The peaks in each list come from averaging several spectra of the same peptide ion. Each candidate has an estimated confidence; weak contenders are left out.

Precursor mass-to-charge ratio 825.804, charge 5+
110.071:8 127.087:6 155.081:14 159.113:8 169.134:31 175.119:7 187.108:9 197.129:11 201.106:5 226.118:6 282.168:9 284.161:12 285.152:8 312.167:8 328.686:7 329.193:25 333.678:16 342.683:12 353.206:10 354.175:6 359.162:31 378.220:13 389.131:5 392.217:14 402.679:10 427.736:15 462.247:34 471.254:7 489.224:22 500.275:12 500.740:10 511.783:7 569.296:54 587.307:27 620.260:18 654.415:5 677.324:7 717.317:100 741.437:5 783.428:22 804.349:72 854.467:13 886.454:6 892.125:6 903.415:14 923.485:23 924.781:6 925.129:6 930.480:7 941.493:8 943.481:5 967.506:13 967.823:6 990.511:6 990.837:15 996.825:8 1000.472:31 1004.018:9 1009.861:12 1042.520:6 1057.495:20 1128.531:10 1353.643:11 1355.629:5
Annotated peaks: 175.119 y1 +R, 329.193 y3 +PG, 489.224 y4 +C[Carbamidomethyl], 620.260 y5 +M, 717.317 y6 +P, 359.162 y6(2+), 804.349 y7 +S, 402.679 y7(2+), 903.415 y8 +V, 1000.472 y9 +P, 500.740 y9(2+), 1057.495 y10 +G, 1128.531 y11 +A, 1353.643 y14 +PGA, 677.324 y14(2+), 1004.018 y19(2+), 282.168 b1 +[iTRAQ4plex]-H, 353.206 b2 +A, 500.275 b3 +F, 587.307 b4 +S, 342.683 b5(2+) +P, 783.428 b6 +V, 392.217 b6(2+), 854.467 b7 +A, 427.736 b7(2+), 941.493 b8 +S, 471.254 b8(2+), 1042.520 b29(3+), 312.167 y3-NH3, 569.296 b4-H2O, 285.152 b4-H2O(2+), 333.678 b5-H2O(2+), 923.485 b8-H2O, 462.247 b8-H2O(2+), 511.783 b9-H2O(2+), 127.087 int. PG-CO, 155.081 int. PG, 159.113 int. SV-CO, 169.134 int. PV-CO, 187.108 int. SV, 197.129 int. PV, 226.118 int. QP, 284.161 int. SPV, 354.175 int. QPGA, 389.131 int. PMC[Carbamidomethyl], 654.415 int. PK[iTRAQ4plex]VGQ, 110.071 H immonium
Plausible peptides:
  [iTRAQ4plex]-HAFSPVASVESASGETLHS[Phospho]PK[iTRAQ4plex]VGQPGAAGPVSPMC[Carbamidomethyl]PGR (50%)
  [iTRAQ4plex]-HAFSPVASVES[Phospho]ASGETLHSPK[iTRAQ4plex]VGQPGAAGPVSPMC[Carbamidomethyl]PGR (15%)
  [iTRAQ4plex]-HAFSPVASVESAS[Phospho]GETLHSPK[iTRAQ4plex]VGQPGAAGPVSPMC[Carbamidomethyl]PGR (15%)
  [iTRAQ4plex]-HAFSPVAS[Phospho]VESASGETLHSPK[iTRAQ4plex]VGQPGAAGPVSPMC[Carbamidomethyl]PGR (10%)
Source protein: Alpha-2-HS-glycoprotein (Ahsg, P29699)
Protein's organism: Mus musculus

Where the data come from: This one is from Mus musculus. Fragmentation | HCD.